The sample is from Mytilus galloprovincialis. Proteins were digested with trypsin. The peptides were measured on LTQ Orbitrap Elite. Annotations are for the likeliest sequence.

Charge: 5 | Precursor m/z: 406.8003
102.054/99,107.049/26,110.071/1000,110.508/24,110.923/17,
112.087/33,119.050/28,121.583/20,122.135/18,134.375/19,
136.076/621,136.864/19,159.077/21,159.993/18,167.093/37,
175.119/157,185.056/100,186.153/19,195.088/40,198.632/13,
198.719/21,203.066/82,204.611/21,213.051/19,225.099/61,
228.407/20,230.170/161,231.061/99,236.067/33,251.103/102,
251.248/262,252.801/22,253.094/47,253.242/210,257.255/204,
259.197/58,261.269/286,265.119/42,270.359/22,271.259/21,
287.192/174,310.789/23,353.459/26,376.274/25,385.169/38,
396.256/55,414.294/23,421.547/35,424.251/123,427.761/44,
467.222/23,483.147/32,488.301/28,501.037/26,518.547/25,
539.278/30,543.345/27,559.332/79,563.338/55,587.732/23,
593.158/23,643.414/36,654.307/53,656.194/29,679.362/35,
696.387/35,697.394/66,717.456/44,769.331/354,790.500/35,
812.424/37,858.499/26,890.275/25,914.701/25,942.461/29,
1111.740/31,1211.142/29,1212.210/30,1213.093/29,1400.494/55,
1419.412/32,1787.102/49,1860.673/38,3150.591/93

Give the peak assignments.
imm(E) 102.054 | imm(H) 110.071 | imm(R-NH3) 112.087 | imm(Y) 136.076 | HG-CO internal 167.093 | y1 175.119 | HG internal 195.088 | DD-CO internal 203.066 | HD-CO internal 225.099 | whole tag 230.170 | DD internal 231.061 | HD internal 253.094 | a1 259.197 | b1 287.192 | b5^2 385.169 | a2 396.256 | b2 424.251 | y5^2 427.761 | HDDD internal 483.147 | b3 539.278 | GQK[+229.1629] internal 543.345 | y3-NH3 643.414 | b4 654.307 | y4 717.456 | b5 769.331

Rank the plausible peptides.
[+229.1629]-GHDDDYEDHGQK[+229.1629]R (secure)

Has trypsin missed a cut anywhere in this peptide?
Missed after K12; count 1.

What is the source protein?
Heterogeneous nuclear ribonucleoprotein K (MGAL_10B008791, A0A8B6C7U1), residues 61 to 73.